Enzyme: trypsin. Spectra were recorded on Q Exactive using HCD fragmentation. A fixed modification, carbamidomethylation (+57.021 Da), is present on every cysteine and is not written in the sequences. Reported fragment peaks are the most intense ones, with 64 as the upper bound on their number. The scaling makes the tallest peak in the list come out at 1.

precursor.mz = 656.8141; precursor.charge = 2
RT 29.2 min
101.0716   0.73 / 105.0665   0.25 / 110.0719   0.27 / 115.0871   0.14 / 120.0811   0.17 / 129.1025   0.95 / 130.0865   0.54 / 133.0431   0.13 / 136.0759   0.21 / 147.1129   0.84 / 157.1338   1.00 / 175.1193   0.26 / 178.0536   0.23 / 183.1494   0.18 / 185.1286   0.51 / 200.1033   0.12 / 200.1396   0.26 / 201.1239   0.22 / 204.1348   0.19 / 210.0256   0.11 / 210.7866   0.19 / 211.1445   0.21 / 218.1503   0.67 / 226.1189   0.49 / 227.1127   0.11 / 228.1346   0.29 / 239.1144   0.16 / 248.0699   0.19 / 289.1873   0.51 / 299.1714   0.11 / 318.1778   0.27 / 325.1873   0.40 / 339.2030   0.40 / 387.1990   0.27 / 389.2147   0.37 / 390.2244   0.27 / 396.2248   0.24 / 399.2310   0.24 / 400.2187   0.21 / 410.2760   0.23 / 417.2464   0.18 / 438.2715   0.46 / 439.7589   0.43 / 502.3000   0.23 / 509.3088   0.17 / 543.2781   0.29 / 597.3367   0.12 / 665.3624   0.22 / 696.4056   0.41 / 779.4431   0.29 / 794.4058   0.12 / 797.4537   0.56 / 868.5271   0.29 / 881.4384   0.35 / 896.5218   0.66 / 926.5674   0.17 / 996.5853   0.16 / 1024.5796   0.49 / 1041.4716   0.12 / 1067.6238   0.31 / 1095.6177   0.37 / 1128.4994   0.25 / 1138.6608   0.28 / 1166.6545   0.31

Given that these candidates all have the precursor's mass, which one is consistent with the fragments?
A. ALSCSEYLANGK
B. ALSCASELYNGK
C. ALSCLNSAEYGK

ALSCSEYLANGK (A).

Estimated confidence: 99%
Assigned peaks:
a2 157.1338
y1-H2O 129.1025
y1 147.1129
y1-NH3 130.0865
b2 185.1286
y4 389.2147
y8 881.4384
y3 318.1778
y10 1128.4994
y5 502.3000
y6 665.3624
imm. Y 136.0759
y2 204.1348
imm. C(cam) 133.0431
y9 1041.4716
y7 794.4058
LAN internal 299.1714